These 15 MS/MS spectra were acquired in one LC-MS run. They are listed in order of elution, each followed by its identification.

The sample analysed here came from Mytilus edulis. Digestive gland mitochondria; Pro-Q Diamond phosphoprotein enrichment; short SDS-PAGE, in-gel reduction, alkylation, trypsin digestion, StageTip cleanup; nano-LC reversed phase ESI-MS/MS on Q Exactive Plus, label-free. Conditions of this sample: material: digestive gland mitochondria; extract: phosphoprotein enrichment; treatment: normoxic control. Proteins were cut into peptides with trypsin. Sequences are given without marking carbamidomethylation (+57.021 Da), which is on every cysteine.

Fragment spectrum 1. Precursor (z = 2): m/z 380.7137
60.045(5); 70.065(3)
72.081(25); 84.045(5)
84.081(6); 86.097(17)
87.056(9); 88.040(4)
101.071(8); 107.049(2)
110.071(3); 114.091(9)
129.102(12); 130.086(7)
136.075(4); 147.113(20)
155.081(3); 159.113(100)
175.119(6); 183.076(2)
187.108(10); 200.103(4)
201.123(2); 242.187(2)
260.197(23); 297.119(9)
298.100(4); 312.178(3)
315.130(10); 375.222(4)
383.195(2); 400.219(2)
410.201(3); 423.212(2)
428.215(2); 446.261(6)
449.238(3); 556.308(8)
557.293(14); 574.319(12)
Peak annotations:
147.113	y1
260.197	y2
375.222	y3
446.261	y4
574.319	y5
187.108	b2
129.102	y1-18
130.086	y1-17
242.187	y2-18
556.308	y5-18
557.293	y5-17
60.045	a1
159.113	a2
200.103	internal-QA
315.130	internal-QAD
428.215	internal-QADI
72.081	imm. V
84.045	imm. Q-17
84.081	imm. K-17
86.097	imm. L/I
88.040	imm. D
101.071	imm. Q
Candidate peptides: {"SVQADIK": 0.99}
Residues whose order the peaks leave open: S1-V2

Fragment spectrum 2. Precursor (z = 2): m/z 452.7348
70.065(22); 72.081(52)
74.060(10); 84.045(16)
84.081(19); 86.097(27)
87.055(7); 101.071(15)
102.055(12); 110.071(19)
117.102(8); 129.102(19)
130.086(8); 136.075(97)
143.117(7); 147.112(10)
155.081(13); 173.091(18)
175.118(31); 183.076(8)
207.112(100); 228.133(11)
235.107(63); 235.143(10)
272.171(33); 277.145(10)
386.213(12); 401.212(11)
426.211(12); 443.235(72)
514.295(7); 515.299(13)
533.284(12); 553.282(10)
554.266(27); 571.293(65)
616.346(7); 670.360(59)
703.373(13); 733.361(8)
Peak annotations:
175.118	y1
386.213	y3
443.235	y4
571.293	y5
670.360	y6
235.107	b2
426.211	y4-17
554.266	y5-17
207.112	a2
155.081	internal-GP
228.133	internal-VQ
70.065	imm. P
72.081	imm. V
84.045	imm. Q-17
87.055	imm. N
101.071	imm. Q
136.075	imm. Y
Candidate peptides: {"AYVQGPNR": 0.99}
Residues whose order the peaks leave open: A1-Y2, P6-N7

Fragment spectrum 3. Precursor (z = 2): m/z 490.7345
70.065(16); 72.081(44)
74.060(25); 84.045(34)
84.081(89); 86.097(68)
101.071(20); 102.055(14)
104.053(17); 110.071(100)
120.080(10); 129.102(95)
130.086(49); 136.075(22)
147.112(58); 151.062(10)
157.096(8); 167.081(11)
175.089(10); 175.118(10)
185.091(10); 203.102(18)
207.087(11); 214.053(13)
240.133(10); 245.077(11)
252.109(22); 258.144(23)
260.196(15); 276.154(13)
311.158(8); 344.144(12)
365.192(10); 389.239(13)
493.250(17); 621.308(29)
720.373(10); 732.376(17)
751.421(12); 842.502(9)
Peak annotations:
147.112	y1
276.154	y2
389.239	y3
732.376	y6
129.102	y1-18
130.086	y1-17
258.144	y2-18
185.091	b2-64
74.060	a1
344.144	internal-DEV
72.081	imm. V
84.045	imm. E-18
84.081	imm. K-17
86.097	imm. L/I
102.055	imm. E
104.053	imm. M
Candidate peptides: {"TM(+15.99)DEVIEK": 0.99}
Residues whose order the peaks leave open: T1-M2, D3-V5

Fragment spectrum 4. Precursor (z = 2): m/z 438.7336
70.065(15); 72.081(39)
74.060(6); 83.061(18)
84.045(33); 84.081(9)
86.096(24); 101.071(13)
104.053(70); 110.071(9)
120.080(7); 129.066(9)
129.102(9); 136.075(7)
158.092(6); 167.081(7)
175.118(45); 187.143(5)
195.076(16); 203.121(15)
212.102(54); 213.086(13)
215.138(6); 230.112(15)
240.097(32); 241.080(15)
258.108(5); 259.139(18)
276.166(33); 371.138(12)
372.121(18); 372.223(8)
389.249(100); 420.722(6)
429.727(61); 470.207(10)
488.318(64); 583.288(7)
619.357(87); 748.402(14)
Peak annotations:
175.118	y1
276.166	y2
389.249	y3
488.318	y4
619.357	y5
748.402	y6
258.108	b2
158.092	y1-17
259.139	y2-17
372.223	y3-17
240.097	b2-18
241.080	b2-17
371.138	b3-18
372.121	b3-17
470.207	b4-18
583.288	b5-18
101.071	a1
230.112	a2
429.727	parent-18^2
187.143	internal-LT-28
215.138	internal-LT
72.081	imm. V
74.060	imm. T
84.045	imm. E-18
86.096	imm. L/I
104.053	imm. M
Candidate peptides: {"QEMVLTR": 0.99}
Residues whose order the peaks leave open: none

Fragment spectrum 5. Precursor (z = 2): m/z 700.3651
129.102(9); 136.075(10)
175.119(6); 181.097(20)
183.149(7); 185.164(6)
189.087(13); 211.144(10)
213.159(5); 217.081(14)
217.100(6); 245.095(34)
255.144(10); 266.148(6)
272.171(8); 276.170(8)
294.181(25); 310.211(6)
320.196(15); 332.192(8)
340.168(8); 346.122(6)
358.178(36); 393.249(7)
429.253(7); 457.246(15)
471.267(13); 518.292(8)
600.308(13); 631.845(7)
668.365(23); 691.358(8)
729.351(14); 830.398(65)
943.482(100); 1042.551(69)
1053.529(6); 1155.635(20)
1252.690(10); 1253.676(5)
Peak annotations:
175.119	y1
272.171	y2
471.267	y4
600.308	y5
729.351	y6
830.398	y7
943.482	y8
1042.551	y9
1155.635	y10
1252.690	y11
245.095	b2
358.178	b3
457.246	b4
255.144	y2-17
181.097	b2-64
294.181	b3-64
340.168	b3-18
393.249	b4-64
217.100	a2
429.253	a4
668.365	parent-64^2
691.358	parent-18^2
183.149	internal-PL-28
185.164	internal-LV-28
211.144	internal-PL
213.159	internal-LV
310.211	internal-PLV
Candidate peptides: {"M(+15.99)PLVITEEQAPR": 0.99}
Residues whose order the peaks leave open: Q9-A10

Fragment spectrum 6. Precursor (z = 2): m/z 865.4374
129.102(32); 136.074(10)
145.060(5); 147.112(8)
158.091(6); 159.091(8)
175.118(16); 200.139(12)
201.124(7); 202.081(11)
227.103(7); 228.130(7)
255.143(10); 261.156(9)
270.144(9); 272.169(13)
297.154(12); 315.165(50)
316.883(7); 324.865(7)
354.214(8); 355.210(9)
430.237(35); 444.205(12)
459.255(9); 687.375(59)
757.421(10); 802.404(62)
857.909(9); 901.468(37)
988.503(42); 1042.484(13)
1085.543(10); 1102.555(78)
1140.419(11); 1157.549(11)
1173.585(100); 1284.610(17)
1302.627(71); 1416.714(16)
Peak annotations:
175.118	y1
272.169	y2
430.237	y4
687.375	y7
802.404	y8
901.468	y9
988.503	y10
1102.555	y11
1173.585	y12
1302.627	y13
201.124	b2
315.165	b3
158.091	y1-17
255.143	y2-17
355.210	y3-18
1284.610	y13-18
297.154	b3-18
145.060	internal-SG
202.081	internal-SN
444.205	internal-SNLE
Candidate peptides: {"ISNLEANSVDSGIGTPR": 0.99}
Residues whose order the peaks leave open: I1-S2, S11-I13, G14-T15

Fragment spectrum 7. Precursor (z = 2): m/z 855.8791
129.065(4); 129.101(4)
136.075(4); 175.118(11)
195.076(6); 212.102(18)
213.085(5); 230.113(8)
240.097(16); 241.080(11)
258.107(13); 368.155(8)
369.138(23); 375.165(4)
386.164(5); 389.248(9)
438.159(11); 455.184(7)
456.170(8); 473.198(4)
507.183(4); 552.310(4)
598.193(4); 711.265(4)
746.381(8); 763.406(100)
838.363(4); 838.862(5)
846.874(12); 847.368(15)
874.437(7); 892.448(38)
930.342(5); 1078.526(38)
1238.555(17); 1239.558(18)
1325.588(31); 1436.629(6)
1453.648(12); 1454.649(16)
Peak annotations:
175.118	y1
389.248	y3
552.310	y4
763.406	y6
892.448	y7
1078.526	y8
1238.555	y9
1325.588	y10
1453.648	y11
258.107	b2
386.164	b3
473.198	b4
746.381	y6-17
874.437	y7-18
1436.629	y11-17
240.097	b2-18
241.080	b2-17
368.155	b3-18
369.138	b3-17
455.184	b4-18
456.170	b4-17
930.342	b7-18
230.113	a2
846.874	parent-18^2
847.368	parent-17^2
212.102	internal-PN
375.165	internal-PNY
136.075	imm. Y
1239.558	y9+i
1454.649	y11+i
Candidate peptides: {"QEQSCWEPNYTIR": 0.99}
Residues whose order the peaks leave open: Q1-E2, P8-N9, T11-I12

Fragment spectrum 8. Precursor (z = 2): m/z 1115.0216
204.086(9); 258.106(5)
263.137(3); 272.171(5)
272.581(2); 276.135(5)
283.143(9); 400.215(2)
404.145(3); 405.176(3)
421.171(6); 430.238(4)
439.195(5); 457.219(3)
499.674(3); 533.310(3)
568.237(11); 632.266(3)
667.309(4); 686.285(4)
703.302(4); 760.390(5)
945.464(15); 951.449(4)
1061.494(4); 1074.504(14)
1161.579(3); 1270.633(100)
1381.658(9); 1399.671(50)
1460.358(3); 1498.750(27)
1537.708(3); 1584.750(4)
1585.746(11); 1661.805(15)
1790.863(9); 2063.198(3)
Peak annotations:
272.171	y2
430.238	y4
760.390	y7
945.464	y9
1074.504	y10
1270.633	y12
1399.671	y13
1498.750	y14
1661.805	y15
1790.863	y16
439.195	b3
568.237	b4
1381.658	y13-18
951.449	y17-17^2
283.143	a2
258.106	internal-QE
263.137	internal-YV
276.135	internal-FQ
405.176	internal-FQE
421.171	internal-QEY
Candidate peptides: {"YFQEYVEPVEGQTTQSAPR": 0.99}
Residues whose order the peaks leave open: Y1-Q3, P8-V9, G11-Q12, T13-Q15, S16-A17, P18-R19

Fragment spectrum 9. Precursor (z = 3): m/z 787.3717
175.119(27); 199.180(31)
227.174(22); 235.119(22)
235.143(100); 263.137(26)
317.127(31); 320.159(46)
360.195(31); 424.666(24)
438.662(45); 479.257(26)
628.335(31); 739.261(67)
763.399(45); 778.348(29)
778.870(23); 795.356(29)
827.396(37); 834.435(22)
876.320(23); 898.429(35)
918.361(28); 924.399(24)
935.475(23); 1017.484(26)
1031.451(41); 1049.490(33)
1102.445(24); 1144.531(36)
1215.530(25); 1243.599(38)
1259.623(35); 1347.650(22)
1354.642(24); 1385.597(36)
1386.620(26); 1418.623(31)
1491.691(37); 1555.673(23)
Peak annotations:
827.396	y7
898.429	y8
1418.623	y13
1555.673	y14
778.348	y14^2
1049.490	y19^2
263.137	b2
320.159	b3
763.399	y7-64
834.435	y8-64
935.475	y9-64
1491.691	y14-64
1017.484	y19-64^2
235.143	a2
317.127	internal-GVC
Candidate peptides: {"VYGVCLIHCTGTTAGFM(+15.99)ESLK": 0.90}
Residues whose order the peaks leave open: V1-Y2, V4-I7, C9-T13, G15-K21

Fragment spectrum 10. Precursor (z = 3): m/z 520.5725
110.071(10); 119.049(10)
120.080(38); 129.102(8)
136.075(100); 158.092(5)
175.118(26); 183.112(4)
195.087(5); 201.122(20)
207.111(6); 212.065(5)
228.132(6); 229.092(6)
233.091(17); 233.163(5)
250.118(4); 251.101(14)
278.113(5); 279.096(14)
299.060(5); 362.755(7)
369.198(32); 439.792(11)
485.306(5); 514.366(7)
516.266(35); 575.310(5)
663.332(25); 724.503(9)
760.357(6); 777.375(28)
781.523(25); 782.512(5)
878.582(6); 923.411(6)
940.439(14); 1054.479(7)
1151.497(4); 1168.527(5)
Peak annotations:
175.118	y1
369.198	y3
516.266	y4
663.332	y5
777.375	y6
940.439	y7
1054.479	y8
1168.527	y9
279.096	b2
158.092	y1-17
923.411	y7-17
1151.497	y9-17
251.101	a2
195.087	internal-GH
228.132	internal-IN
229.092	internal-NN
250.118	internal-NY-28
278.113	internal-NY
110.071	imm. H
120.080	imm. F
136.075	imm. Y
Candidate peptides: {"YDINNYNFFGHR": 0.99}
Residues whose order the peaks leave open: Y1-D2, G10-H11

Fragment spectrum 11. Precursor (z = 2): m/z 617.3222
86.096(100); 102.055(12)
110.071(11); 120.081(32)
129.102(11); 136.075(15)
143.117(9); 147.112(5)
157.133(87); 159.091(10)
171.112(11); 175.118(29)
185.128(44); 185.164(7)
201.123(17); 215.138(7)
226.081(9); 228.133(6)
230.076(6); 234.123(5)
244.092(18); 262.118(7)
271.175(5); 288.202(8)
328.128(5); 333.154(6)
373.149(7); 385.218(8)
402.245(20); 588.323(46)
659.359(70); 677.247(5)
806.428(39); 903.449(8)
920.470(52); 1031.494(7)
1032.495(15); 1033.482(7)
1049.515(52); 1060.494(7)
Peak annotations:
175.118	y1
288.202	y2
402.245	y3
588.323	y4
659.359	y5
806.428	y6
920.470	y7
1049.515	y8
185.128	b2
271.175	y2-17
385.218	y3-17
903.449	y7-17
1031.494	y8-18
1032.495	y8-17
157.133	a2
226.081	internal-EN-18
228.133	internal-NI
234.123	internal-NF-28
244.092	internal-EN
262.118	internal-NF
333.154	internal-NFA
86.096	imm. L/I
102.055	imm. E
120.081	imm. F
159.091	imm. W
Candidate peptides: {"ALENFAWNIR": 0.99}
Residues whose order the peaks leave open: A1-L2

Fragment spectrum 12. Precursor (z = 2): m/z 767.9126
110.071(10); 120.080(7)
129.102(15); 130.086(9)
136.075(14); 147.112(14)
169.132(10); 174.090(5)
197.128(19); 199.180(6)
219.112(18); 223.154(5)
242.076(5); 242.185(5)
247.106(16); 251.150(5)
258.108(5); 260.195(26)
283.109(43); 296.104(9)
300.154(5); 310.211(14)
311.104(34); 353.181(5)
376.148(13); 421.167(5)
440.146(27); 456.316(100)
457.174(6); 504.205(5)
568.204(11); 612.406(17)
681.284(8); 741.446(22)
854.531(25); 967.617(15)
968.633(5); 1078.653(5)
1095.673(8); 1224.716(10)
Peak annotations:
147.112	y1
260.195	y2
456.316	y4
612.406	y6
741.446	y7
854.531	y8
967.617	y9
1095.673	y10
1224.716	y11
311.104	b2
440.146	b3
568.204	b4
681.284	b5
129.102	y1-18
130.086	y1-17
242.185	y2-18
1078.653	y10-17
247.106	b2-64
376.148	b3-64
504.205	b4-64
283.109	a2
169.132	internal-VP-28
197.128	internal-VP
258.108	internal-EQ
300.154	internal-IEG
310.211	internal-PVL
421.167	internal-YEQ
136.075	imm. Y
Candidate peptides: {"M(+15.99)YEQLIEGVPVLK": 0.99}
Residues whose order the peaks leave open: M1-Y2, G8-V9, P10-V11

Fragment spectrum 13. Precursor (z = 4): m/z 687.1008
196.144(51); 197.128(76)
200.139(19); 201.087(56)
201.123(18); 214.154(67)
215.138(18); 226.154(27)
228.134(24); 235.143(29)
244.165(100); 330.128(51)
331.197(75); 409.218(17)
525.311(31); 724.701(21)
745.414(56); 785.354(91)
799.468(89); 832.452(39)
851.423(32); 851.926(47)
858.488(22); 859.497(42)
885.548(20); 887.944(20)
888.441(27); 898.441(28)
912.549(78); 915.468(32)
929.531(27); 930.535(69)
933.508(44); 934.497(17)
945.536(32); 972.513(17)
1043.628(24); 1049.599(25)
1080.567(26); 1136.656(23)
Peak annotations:
244.165	y2
331.197	y3
799.468	y7
912.549	y8
1049.599	y9
525.311	y9^2
1136.656	y10
851.423	y15^2
915.468	y16^2
724.701	y20^3
226.154	y2-18
409.218	b4-18
785.354	b8-18
898.441	b9-18
214.154	a2
200.139	internal-LN-28
201.087	internal-EA
201.123	internal-IS
228.134	internal-LN
851.926	y15^2+i
Candidate peptides: {"QIANFGGDIKDSEAYSHLLNQISPK": 0.90}
Residues whose order the peaks leave open: Q1-F5, G6-I9, D11-Y15, L19-I22, P24-K25

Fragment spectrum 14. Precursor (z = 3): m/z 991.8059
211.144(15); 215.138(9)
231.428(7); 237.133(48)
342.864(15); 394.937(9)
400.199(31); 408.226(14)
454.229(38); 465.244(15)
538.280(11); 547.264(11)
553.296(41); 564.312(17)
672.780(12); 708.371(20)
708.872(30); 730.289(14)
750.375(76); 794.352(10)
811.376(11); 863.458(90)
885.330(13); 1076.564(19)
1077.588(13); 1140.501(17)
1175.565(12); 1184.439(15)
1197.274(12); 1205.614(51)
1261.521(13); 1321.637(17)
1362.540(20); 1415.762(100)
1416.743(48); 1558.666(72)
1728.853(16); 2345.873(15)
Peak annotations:
408.226	y4
465.244	y5
564.312	y6
750.375	y8
863.458	y9
1076.564	y11
1205.614	y12
1415.762	y14
708.371	y14^2
1362.540	b12
730.289	b13^2
1558.666	b14
672.780	b12-18^2
211.144	internal-PI
237.133	internal-VH
454.229	internal-PIEN
553.296	internal-PIENV
708.872	y14^2+i
Candidate peptides: {"GSNTCEVHFDNTPVPIENVIGEVGGGFK": 0.90}
Residues whose order the peaks leave open: G1-T12, P15-I16, N18-V19, G21-E22, G25-K28

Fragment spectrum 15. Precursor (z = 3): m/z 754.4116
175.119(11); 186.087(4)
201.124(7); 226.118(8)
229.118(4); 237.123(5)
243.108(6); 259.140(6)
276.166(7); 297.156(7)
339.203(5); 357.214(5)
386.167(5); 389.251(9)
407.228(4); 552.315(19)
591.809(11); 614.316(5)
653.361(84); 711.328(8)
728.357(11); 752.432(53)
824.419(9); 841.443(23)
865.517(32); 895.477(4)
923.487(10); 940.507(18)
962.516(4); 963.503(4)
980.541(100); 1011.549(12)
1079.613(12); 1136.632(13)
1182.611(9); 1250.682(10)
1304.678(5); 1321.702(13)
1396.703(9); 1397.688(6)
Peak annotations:
175.119	y1
276.166	y2
389.251	y3
552.315	y4
653.361	y5
752.432	y6
865.517	y7
980.541	y8
1079.613	y9
1136.632	y10
1250.682	y11
1321.702	y12
357.214	b3
614.316	b5
728.357	b6
841.443	b7
940.507	b8
1011.549	b9
1182.611	b11
591.809	b11^2
1396.703	b13
259.140	y2-17
1304.678	y12-17
226.118	b2-18
339.203	b3-18
711.328	b6-17
824.419	b7-17
923.487	b8-17
186.087	internal-AN
201.124	internal-VT
229.118	internal-DL
243.108	internal-ANG
386.167	internal-NGVD
Candidate peptides: {"DKLQENLVANGVDLVTYLTR": 0.99}
Residues whose order the peaks leave open: D1-L3, Q4-E5